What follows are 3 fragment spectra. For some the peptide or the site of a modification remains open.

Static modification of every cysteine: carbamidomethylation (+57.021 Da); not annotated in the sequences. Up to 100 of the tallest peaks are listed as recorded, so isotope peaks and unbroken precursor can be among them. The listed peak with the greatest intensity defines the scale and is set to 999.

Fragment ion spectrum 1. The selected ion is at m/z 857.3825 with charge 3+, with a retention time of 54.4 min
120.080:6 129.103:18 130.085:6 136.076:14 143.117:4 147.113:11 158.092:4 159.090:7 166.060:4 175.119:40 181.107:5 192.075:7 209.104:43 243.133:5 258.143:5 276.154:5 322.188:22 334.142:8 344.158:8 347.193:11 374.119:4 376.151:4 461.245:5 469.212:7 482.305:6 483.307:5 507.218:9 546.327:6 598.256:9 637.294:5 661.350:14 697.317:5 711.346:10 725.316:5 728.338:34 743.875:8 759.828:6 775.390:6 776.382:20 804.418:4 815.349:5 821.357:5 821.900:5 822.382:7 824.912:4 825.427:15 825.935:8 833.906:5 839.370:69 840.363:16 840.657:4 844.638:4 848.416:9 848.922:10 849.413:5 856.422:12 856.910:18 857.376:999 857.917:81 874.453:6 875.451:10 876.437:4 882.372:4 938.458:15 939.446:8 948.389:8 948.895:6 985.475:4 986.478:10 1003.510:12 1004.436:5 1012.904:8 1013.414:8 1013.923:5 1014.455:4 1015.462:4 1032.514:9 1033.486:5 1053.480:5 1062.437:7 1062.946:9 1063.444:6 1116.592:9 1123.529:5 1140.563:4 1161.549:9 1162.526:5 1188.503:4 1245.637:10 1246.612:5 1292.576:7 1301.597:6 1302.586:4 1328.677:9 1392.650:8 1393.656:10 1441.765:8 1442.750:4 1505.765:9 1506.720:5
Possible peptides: no reliable match
Observed mass: 2569.126 Da

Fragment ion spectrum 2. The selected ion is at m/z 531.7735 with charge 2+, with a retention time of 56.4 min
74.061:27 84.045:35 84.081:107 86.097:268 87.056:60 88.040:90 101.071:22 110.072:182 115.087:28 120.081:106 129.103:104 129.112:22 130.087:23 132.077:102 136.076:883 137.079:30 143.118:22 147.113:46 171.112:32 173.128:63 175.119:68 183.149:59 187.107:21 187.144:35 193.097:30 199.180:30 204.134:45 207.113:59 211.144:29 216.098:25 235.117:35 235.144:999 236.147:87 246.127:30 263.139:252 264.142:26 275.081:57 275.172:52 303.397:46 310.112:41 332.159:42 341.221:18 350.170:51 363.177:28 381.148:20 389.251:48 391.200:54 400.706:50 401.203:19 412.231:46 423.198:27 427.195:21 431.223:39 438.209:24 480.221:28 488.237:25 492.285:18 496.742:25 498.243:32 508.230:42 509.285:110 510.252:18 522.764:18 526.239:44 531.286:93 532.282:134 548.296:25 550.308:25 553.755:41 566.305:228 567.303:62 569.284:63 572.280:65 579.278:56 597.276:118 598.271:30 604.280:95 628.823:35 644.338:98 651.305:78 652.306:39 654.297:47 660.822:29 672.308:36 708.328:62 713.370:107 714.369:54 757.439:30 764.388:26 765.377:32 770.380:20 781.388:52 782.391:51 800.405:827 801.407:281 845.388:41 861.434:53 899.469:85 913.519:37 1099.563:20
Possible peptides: no reliable match
Observed mass: 1061.532 Da

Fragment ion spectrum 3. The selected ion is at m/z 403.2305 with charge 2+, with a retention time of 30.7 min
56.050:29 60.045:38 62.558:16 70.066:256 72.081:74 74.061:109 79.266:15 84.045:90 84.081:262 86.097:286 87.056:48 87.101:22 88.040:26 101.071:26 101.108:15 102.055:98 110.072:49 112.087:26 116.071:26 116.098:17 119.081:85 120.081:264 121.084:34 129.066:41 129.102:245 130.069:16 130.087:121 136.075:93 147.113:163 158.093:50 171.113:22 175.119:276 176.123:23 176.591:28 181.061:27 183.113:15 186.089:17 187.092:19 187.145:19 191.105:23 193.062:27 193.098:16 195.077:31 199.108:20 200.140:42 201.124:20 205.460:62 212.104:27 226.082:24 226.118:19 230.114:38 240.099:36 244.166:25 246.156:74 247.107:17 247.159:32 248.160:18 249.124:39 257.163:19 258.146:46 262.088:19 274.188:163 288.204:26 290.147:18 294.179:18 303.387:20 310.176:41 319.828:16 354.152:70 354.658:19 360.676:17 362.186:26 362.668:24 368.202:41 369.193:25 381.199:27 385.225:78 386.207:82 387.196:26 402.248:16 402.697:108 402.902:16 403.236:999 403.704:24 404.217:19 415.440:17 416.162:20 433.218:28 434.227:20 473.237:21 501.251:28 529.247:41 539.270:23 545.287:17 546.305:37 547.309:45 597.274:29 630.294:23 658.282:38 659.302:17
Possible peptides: no reliable match
Observed mass: 804.446 Da

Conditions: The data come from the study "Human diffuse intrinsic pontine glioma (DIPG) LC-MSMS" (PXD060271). The sample was obtained from Homo sapiens. Conditions of this sample: material: cells; extract: anti-Flag immunoprecipitation. The digesting enzyme was trypsin. The peptide ions were fragmented by HCD; the mass spectrometer was Q Exactive HF.